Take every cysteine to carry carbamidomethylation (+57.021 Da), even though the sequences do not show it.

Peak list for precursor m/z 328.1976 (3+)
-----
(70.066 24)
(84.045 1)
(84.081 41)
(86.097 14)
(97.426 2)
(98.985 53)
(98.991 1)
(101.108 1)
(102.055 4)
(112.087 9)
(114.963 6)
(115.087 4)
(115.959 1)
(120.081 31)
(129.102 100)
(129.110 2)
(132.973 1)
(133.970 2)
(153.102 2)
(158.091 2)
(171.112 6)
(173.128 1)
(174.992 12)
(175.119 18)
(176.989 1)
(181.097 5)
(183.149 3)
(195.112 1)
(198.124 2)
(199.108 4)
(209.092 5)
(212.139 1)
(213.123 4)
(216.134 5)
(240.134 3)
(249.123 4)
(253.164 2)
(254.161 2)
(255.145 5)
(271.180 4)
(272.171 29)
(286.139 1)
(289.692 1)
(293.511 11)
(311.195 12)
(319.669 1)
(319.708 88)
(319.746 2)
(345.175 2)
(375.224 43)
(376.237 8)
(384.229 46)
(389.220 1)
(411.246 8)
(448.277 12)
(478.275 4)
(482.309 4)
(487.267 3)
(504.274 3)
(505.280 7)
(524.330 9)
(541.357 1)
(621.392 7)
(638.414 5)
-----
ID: GLSSRIPPR (high, 95%)
Mods: none
Chemical formula: C42H75N15O12
Calculated mass: 981.5720 Da
Backbone bonds with an ion: 5 of 8
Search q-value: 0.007
Protein's organism: Homo sapiens
Precursor neutral mass: 981.571 Da
Residues the ladder does not order: G1-L2, I6-P7
Matched peaks: 70.07: imm. P; 86.10: imm. L/I; 112.09: imm. R-NH3; 153.10: b2-H2O; 158.09: y1-NH3; 171.11: b2; 175.12: y1; 240.13: b3-H2O; 254.16: y2-H2O; 255.15: y2-NH3; 272.17: y2; 311.20: y5-NH3++; 319.71: y5++; 345.18: b4; 482.31: y4; 621.39: y5-NH3; 638.41: y5

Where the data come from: Source organism: Homo sapiens. The protease used was trypsin. Which instrument and fragmentation? Q Exactive and HCD.